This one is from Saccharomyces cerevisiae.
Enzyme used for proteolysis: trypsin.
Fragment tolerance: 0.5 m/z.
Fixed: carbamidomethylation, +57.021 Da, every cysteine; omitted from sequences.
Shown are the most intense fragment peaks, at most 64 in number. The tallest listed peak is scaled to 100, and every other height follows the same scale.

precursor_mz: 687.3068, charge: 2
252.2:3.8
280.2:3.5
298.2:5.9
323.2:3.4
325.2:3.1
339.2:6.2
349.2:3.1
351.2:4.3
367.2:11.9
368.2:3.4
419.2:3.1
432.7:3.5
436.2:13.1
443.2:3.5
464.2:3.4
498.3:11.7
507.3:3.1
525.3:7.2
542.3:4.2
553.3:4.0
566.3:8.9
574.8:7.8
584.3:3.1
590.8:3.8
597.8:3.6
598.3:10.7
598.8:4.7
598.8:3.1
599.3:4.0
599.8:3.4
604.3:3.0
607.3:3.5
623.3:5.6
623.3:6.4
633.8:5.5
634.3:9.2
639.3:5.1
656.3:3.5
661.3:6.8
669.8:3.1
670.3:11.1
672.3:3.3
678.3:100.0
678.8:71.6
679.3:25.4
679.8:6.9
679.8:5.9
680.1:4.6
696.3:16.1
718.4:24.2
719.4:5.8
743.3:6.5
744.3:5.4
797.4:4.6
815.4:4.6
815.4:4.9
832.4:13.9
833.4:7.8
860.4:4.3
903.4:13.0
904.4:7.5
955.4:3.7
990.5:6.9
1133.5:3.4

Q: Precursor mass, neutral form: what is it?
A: 1372.599 Da, from (m/z − 1.00728) × 2.

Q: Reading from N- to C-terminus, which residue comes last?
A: Residue: alanine (A).

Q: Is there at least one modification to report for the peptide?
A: Negative.

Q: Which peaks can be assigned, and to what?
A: y3 +HAA = 298.2, y5 +EA = 498.3, y6 +Y = 661.3, y7 +G = 718.4, y8 +N = 832.4, y9 +A = 903.4, y10 +S = 990.5, y12(2+) +AS = 574.8, y13(2+) +P = 623.3, b6 = 542.3, b7 +N = 656.3, y4-H2O = 351.2, y8-NH3 = 815.4, b4-NH3 = 367.2, b6-NH3 = 525.3, b7-NH3 = 639.3, b8-NH3 = 696.3, b12-H2O(2+) = 598.3, precursor-H2O(2+) = 678.3, b4-NH3 iso1 = 368.2, y7 iso1 = 719.4, y8 iso1 = 833.4, y9 iso1 = 904.4

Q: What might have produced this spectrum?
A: QPASSANGYEAHAA [confident]

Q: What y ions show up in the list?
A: y3, y5, y6, y7, y8, y9, y10, y12 and y13.

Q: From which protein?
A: Increased sodium tolerance protein 2 (IST2, P38250), residues 651 to 664.

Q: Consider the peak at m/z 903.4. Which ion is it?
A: The peak at m/z 903.4 belongs to y9, i.e. the last 9 residues (ANGYEAHAA), charge 1+.

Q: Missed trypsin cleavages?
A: Count: 0.